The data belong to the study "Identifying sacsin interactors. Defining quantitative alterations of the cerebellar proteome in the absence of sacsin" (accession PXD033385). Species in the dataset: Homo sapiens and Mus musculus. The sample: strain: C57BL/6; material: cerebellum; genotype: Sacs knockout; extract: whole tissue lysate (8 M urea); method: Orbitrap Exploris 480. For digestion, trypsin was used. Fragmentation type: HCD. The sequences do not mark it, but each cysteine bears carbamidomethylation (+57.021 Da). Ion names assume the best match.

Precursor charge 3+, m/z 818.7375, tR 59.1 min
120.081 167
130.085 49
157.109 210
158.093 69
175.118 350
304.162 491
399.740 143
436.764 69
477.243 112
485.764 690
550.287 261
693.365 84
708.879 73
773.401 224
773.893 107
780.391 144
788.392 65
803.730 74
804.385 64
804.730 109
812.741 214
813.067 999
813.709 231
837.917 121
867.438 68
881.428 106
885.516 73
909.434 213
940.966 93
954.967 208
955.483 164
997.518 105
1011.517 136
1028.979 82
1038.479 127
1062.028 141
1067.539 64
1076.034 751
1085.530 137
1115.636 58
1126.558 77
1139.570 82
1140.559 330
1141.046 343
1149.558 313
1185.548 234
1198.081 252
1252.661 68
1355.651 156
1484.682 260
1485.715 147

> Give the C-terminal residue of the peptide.
R = arginine.

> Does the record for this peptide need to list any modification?
None.

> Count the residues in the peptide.
Residue count: 20.

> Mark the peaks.
175.118,y1+
304.162,y2+
693.365,y5+
780.391,y6+
909.434,y7+
1038.479,y8+
1185.548,y9+
1355.651,y11+
1484.682,y12+
1028.979,y17++
1085.530,y18++
1149.558,y19++
399.740,b6++
485.764,b8++
550.287,b9++
708.879,b12++
773.401,b13++
837.917,b14++
881.428,b15++
954.967,b16++
1011.517,b17++
1076.034,b18++
1140.559,b19++
157.109,y1-H2O+
158.093,y1-NH3+
1141.046,y19-NH3++
1139.570,b10-NH3+
1252.661,b11-NH3+
812.741,precursor-H2O+++
813.067,precursor-NH3+++
120.081,imm. F

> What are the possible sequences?
RQLPFRGDEGIFEESFIEER
Conf.: 0.99